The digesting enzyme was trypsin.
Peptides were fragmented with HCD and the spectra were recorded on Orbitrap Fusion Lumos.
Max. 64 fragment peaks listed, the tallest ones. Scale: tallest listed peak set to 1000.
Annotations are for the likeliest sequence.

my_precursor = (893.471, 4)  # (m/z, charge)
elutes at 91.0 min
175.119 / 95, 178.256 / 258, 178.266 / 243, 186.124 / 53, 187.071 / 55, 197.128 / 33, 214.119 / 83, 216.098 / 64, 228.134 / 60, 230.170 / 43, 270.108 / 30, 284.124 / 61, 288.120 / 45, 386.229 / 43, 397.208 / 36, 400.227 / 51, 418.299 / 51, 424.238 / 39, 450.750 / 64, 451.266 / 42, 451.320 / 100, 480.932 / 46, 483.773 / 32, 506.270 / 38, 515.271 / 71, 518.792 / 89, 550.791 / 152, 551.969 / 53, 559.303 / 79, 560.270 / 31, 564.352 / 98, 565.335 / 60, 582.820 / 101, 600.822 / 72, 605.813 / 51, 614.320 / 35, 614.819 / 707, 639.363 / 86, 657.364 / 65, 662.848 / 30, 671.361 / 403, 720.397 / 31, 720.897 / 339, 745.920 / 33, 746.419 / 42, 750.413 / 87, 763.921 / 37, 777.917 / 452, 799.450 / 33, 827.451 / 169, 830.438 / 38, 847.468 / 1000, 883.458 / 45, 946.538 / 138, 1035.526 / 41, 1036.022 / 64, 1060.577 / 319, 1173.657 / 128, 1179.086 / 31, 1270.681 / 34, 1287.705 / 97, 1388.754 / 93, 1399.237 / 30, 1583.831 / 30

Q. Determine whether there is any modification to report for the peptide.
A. Yes, report a TMTpro tag on the N-terminus and oxidation on M2.

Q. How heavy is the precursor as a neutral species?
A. Evaluating 4 × (m/z − 1.00728) gives 3569.855 Da.

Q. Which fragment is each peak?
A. y1 = 175.119 | y3 = 451.266 | y4 = 564.352 | y6 = 750.413 | y7 = 847.468 | y7(2+) = 424.238 | y8 = 946.538 | y9 = 1060.577 | y10 = 1173.657 | y11 = 1287.705 | y12 = 1388.754 | b1 = 418.299 | b2 = 565.335 | b4 = 799.450 | b4(2+) = 400.227 | b5(2+) = 450.750 | b6(2+) = 515.271 | b7(2+) = 550.791 | b8(2+) = 614.819 | b9(2+) = 671.361 | b10(2+) = 720.897 | b11(2+) = 777.917 | b12(2+) = 827.451 | b16(2+) = 1035.526 | y7-NH3 = 830.438 | y11-NH3 = 1270.681 | b6-H2O(2+) = 506.270 | b8-H2O(2+) = 605.813 | b9-NH3(2+) = 662.848 | b13-NH3(2+) = 883.458 | int. VN-CO = 186.124 | int. GE = 187.071 | int. VP = 197.128 | int. VN = 214.119 | int. TN = 216.098 | int. NL = 228.134 | int. ETG-H2O = 270.108 | int. PGE = 284.124 | int. ETG = 288.120 | int. PGEL = 397.208 | int. PGELY = 560.270 | b16(2+) M+1 = 1036.022

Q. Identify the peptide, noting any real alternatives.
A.
* [TMTpro]-IM[Oxidation]PHTEAQIVNVETGELTNLNVPGELYIR	highly likely, 90%

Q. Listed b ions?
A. b1, b2, b4, b5, b6, b7, b8, b9, b10, b11, b12 and b16.